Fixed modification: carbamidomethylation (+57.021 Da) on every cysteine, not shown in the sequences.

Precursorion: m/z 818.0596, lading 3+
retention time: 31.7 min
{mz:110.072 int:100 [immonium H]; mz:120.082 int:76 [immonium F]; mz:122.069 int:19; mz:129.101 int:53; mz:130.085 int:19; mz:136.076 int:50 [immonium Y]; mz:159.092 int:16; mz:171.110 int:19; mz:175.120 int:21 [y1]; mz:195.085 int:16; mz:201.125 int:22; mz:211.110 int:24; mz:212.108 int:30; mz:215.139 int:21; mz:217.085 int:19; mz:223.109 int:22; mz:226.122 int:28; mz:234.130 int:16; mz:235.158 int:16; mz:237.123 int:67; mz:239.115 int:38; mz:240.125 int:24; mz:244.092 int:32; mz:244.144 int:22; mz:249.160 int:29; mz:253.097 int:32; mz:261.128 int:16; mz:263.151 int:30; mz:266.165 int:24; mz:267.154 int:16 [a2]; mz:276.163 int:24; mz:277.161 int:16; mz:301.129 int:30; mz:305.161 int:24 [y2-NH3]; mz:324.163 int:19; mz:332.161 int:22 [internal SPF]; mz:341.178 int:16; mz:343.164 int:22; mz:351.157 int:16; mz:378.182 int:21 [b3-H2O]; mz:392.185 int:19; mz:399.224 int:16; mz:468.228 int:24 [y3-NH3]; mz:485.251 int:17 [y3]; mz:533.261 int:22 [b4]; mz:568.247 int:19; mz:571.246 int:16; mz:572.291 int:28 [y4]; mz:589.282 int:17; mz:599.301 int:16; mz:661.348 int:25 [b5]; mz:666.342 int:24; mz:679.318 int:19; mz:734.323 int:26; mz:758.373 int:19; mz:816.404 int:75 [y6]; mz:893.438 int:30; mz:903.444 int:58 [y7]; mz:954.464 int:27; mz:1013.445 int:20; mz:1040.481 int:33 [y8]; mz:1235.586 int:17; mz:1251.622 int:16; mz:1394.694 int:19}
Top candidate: FFTHKPQDTFYHSPFSYFR (strong)
Modifications: none
Molecular formula: C120H154N28O29
Theoretical neutral mass: 2451.1437 Da
Backbone bonds with an ion: 8 of 18
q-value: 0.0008
Species: Oryctolagus cuniculus

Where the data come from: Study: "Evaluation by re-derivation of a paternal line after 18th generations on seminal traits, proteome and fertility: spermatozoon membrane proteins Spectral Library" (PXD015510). The sample comes from Oryctolagus cuniculus cuniculus. The study asks whether 18 generations of selection for daily growth in a paternal rabbit line changed seminal traits, seminal plasma and sperm proteome, and fertility, comparing two groups re-derived from vitrified embryos. This dataset is the spectral library for spermatozoon membrane proteins, built from a pool of all membrane samples. Conditions of this sample: strain: paternal line R; material: spermatozoa. Digest: trypsin. Note that the instrument was TripleTOF 5600.